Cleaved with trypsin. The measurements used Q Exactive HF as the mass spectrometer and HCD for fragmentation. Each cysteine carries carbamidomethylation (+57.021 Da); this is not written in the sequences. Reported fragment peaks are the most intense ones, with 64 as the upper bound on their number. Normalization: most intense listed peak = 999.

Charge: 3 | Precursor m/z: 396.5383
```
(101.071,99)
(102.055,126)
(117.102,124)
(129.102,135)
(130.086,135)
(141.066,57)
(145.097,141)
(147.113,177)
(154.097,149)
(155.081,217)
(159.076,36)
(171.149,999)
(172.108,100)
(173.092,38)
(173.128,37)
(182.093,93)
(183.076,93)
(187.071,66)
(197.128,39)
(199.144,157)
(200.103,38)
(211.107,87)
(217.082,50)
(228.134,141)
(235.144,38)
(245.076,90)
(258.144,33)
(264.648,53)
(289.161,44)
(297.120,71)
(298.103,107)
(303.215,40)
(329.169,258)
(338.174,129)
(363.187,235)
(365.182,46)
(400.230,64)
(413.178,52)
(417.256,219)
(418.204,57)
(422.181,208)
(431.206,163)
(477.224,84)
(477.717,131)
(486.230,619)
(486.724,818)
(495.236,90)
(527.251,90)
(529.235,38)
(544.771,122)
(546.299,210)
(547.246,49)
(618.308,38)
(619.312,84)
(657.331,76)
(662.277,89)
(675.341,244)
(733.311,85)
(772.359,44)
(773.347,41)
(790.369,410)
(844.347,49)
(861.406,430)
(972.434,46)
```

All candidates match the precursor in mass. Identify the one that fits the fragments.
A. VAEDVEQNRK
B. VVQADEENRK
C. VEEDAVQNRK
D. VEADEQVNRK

B. Totals of matched b and y ions: 4 for A, 12 for B, 4 for C and 4 for D.

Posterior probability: 0.99
Annotated peaks:
mz,ion
171.15,a2
486.72,y8-17^2+
486.23,y8-18^2+
861.41,y7
790.37,y6
329.17,y5-18^2+
675.34,y5
417.26,y3
546.30,y4
147.11,y1
431.21,y7^2+
199.14,b2
228.13,VQ internal
129.10,y1-18
130.09,y1-17
338.17,y5^2+
102.06,immonium E
544.77,y9^2+
172.11,QA-28 internal
101.07,immonium Q
245.08,DE internal
495.24,y8^2+
657.33,y5-18
187.07,AD internal
400.23,y3-17
264.65,y4-18^2+
217.08,DE-28 internal
972.43,y8-17
772.36,y6-18
773.35,y6-17
303.22,y2
200.10,QA internal
529.24,EENR internal
159.08,AD-28 internal